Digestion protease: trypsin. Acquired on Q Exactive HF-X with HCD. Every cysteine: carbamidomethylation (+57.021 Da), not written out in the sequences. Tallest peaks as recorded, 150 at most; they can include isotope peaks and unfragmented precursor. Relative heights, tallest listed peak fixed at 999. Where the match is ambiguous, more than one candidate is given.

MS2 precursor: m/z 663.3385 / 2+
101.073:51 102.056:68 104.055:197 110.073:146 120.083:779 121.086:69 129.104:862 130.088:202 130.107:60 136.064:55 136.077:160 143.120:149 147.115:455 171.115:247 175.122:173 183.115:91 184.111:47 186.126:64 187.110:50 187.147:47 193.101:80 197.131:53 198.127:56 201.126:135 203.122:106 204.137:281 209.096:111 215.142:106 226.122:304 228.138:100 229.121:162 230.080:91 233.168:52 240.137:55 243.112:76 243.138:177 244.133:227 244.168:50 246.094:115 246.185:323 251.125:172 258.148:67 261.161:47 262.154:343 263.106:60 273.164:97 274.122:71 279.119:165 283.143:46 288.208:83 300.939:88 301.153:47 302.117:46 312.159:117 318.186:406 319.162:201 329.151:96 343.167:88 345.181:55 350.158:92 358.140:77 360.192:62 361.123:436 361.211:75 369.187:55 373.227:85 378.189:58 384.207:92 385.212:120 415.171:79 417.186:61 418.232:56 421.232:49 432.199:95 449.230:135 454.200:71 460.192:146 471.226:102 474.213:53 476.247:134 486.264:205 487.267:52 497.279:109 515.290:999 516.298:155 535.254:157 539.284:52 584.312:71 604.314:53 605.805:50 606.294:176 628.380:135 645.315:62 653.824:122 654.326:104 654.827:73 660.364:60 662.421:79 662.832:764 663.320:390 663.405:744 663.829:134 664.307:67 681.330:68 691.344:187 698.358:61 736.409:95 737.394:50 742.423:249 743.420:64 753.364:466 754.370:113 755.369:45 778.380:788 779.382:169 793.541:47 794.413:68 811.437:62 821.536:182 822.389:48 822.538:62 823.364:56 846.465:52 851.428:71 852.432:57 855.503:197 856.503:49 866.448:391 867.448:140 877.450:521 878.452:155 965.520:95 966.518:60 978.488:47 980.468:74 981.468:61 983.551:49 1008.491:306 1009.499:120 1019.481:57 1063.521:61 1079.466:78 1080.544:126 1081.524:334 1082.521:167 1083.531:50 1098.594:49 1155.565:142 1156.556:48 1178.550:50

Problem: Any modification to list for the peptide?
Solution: Modifications to report: none.

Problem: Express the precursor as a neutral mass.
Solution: Multiplying (m/z − 1.00728) by 2 gives a neutral mass of 1324.662 Da.

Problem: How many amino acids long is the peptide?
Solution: 12 residues.

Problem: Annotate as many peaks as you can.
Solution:
| m/z | ion |
|---|---|
| 101.073 | Imm-Q |
| 104.055 | Imm-M |
| 120.083 | Imm-F |
| 121.086 | Imm-F iso1 |
| 143.120 | a2 |
| 171.115 | b2 |
| 175.122 | y1 |
| 262.154 | y2 |
| 318.186 | b3 |
| 343.167 | int. QVD |
| 350.158 | int. AFM |
| 378.189 | int. FMV |
| 421.232 | a4 |
| 449.230 | b4 |
| 604.314 | y5 |
| 691.344 | y6 |
| 778.380 | y7 |
| 779.382 | y7 iso1 |
| 877.450 | y8 |
| 878.452 | y8 iso1 |
| 1008.491 | y9 |
| 1009.499 | y9 iso1 |
| 1155.565 | y10 |

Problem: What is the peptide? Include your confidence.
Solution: VAFMVSSQVDSR
Confidence: firm
Probably mixed in: MNDVIFAGSESR (2+, m/z 663.32): b2 246.094, b3 361.123, b4 460.192, y5 535.254, y6 606.294, y7 753.364, y8 866.448, y9 965.520, y10 1080.544